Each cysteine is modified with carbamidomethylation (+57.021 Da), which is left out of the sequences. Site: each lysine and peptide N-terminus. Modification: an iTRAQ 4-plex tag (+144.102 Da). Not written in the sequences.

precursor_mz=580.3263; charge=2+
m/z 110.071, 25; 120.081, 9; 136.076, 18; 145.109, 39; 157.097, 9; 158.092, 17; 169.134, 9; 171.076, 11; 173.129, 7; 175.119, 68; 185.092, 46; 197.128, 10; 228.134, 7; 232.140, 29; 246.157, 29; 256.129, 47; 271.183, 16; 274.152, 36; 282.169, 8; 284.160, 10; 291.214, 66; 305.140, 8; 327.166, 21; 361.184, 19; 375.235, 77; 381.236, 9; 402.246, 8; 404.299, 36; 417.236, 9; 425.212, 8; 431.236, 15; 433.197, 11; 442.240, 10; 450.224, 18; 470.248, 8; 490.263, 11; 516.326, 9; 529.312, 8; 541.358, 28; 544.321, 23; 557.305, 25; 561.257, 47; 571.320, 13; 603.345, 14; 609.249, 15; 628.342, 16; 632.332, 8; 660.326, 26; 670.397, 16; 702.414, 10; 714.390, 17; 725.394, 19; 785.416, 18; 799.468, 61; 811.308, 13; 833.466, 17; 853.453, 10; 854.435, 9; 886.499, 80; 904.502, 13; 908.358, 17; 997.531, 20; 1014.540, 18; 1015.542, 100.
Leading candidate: ESPVLDSIR
Confidence: 99%
Alternatives: none
PTMs: only the fixed ones; Theoretical neutral mass: 1158.6366 Da; Precursor mass error: +1.2 ppm; Matched intensity: 37%; Bond coverage: 7 of 8; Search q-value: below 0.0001; Source protein: Protein disulfide-isomerase-like protein of the testis (Pdilt, Q9DAN1); Residues: 543-551; Species: Mus musculus
Fragment matches: 175.119 y1, 375.235 y3, 490.263 y4, 603.345 y5, 702.414 y6, 799.468 y7, 886.499 y8, 274.152 b1, 361.184 b2, 557.305 b4, 785.416 b6, 158.092 y1-NH3, 854.435 b7-H2O, 246.157 a1, 529.312 a4, 571.320 precursor-H2O 2+, 284.160 internal-SPV, 145.109 whole tag

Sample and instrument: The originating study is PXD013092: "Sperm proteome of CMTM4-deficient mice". Organism(s): Mus musculus. Peptides were produced with trypsin as the protease. Instrument used: Q Exactive.